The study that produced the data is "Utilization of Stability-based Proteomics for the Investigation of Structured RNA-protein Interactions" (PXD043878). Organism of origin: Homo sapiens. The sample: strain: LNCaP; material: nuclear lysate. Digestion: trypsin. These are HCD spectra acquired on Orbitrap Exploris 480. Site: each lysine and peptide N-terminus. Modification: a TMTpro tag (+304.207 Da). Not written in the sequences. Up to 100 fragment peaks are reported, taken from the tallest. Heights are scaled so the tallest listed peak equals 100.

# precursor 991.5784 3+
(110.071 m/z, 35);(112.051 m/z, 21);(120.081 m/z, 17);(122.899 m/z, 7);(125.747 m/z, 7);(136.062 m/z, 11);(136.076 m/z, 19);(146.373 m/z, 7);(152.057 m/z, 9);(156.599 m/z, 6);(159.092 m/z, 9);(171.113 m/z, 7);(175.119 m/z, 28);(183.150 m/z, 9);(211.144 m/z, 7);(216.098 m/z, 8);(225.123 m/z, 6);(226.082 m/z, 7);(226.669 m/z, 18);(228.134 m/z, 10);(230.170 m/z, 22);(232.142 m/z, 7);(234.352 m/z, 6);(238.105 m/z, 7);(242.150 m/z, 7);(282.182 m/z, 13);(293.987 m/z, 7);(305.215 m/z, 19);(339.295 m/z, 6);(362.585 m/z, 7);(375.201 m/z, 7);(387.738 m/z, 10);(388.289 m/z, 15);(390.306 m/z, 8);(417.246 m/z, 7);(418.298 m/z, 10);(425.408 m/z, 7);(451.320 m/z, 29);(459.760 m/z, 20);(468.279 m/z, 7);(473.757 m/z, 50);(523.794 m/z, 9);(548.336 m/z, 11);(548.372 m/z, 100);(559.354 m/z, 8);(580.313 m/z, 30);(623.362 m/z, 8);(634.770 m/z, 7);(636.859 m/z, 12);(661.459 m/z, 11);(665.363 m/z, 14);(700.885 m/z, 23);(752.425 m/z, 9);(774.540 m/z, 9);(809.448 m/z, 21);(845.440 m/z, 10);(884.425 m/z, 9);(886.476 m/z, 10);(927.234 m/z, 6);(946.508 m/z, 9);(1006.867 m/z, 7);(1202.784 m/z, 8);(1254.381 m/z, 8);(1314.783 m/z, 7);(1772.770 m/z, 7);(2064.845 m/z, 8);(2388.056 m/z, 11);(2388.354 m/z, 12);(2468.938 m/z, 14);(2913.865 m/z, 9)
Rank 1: YGNLGHVNIGAIQEPLAFILPK, very high, 99%
Modified residues: only the fixed ones; Theoretical neutral mass: 2971.7144 Da; Bond coverage: 13 of 21; Source protein: Conserved oligomeric Golgi complex subunit 8 (COG8, Q96MW5); Organism: Homo sapiens; Measured neutral mass: 2971.713 Da
Fragment ions:
y2	548.37
b6^2	473.76
immonium H	110.07
b8^2	580.31
y1	451.32
b11^2	700.89
b5	809.45
immonium Y	136.08
tag ion	305.22
immonium F	120.08
b10^2	665.36
internal PLA	282.18
b9^2	636.86
y3	661.46
internal NL	228.13
internal PL-CO	183.15
b4	752.43
y4	774.54
b6	946.51
y8	1202.78
internal PL	211.14
b1	468.28
internal IQ	242.15
internal LG	171.11